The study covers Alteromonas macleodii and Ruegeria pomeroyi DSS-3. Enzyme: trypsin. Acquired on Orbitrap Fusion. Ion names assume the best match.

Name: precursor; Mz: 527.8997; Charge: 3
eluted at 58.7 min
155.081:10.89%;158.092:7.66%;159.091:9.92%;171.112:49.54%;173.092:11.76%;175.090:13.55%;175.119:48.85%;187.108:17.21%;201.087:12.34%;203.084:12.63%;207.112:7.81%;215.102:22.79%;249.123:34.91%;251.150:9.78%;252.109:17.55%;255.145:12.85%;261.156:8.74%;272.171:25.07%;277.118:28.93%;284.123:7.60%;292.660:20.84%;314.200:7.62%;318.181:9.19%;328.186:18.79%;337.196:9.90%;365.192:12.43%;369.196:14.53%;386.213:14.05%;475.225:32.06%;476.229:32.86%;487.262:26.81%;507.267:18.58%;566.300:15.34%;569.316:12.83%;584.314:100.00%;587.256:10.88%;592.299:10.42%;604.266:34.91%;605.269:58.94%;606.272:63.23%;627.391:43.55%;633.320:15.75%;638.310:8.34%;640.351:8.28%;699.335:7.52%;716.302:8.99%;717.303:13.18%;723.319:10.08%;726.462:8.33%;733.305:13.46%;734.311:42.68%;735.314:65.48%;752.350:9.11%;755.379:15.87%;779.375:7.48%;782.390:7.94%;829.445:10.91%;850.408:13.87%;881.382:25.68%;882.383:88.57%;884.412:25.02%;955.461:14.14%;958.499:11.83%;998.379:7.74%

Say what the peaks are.
175.119 y1, 272.171 y2, 386.213 y3, 487.262 y4, 584.314 y5, 292.660 y5++, 699.335 y6, 171.112 b2, 365.192 b4, 723.319 b7, 998.379 b9, 158.092 y1-NH3, 255.145 y2-NH3, 566.300 y5-H2O, 337.196 a4, 252.109 internal-GGH, 159.091 immonium W

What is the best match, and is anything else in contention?
LGGHWGDC[Carbamidomethyl]DPTNPR
Est. probability: 99%

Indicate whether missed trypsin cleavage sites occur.
No missed cleavages.

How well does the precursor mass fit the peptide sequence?
m/z (calc) = 527.9003; error = -1.1 ppm.

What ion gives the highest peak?
m/z 584.314 is labelled y5, which refers to the last 5 residues (PTNPR), charge 1+.

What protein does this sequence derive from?
Metallo-beta-lactamase domain-containing protein (SPO2743, Q5LPV6, Ruegeria pomeroyi), residues 21 to 34.